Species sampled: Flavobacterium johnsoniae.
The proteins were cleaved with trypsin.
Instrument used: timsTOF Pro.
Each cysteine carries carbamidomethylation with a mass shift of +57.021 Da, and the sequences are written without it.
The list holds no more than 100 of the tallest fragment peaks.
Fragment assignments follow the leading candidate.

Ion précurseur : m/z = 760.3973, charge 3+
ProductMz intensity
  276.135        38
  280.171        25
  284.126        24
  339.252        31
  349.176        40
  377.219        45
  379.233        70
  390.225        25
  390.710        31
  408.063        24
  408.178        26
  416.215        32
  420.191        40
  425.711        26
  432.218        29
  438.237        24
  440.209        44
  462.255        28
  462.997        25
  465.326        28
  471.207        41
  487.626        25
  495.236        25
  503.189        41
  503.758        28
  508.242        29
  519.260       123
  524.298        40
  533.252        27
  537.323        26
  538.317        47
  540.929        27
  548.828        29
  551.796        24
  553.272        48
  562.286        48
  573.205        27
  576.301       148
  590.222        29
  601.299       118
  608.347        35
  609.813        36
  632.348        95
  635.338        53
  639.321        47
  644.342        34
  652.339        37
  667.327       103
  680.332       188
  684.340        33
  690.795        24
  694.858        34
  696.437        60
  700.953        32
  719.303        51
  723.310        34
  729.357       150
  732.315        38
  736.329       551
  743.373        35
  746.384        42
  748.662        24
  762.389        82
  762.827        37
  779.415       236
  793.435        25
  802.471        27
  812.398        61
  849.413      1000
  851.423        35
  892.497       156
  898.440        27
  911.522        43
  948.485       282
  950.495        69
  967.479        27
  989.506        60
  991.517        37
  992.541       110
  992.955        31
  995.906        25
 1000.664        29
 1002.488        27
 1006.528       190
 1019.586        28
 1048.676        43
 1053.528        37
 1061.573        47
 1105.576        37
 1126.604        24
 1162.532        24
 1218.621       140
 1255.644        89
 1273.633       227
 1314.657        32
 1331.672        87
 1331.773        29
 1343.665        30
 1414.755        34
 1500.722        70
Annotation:
| m/z | ion |
|---|---|
| 349.176 | y3 +DSK |
| 462.255 | y4 +L |
| 576.301 | y5 +N |
| 736.329 | y6 +C |
| 849.413 | y7 +I |
| 948.485 | y8 +V |
| 1061.573 | y9 +L |
| 1273.633 | y11 +PD |
| 680.332 | b6 |
| 779.415 | b7 +V |
| 892.497 | b8 +L |
| 1006.528 | b9 +N |
| 1218.621 | b11 +PD |
| 719.303 | y6-17 |
| 1255.644 | y11-18 |
| 762.389 | b7-17 |
| 989.506 | b9-17 |
| 1314.657 | b12-17 |
| 276.135 | int FQ |
| 420.191 | int SGFQ |
Interpretation: FISGFQVLNPDLVICNLDSK - 99%
Calculated monoisotopic mass: 2278.1668 Da
Precursor error: +1.5 ppm
Explained intensity: 52%
From protein: DNA-directed RNA polymerase subunit alpha (rpoA, A0A1J7BX58)
Location: 118-137
Taxon: Flavobacterium johnsoniae
Neutral mass: 2278.170 Da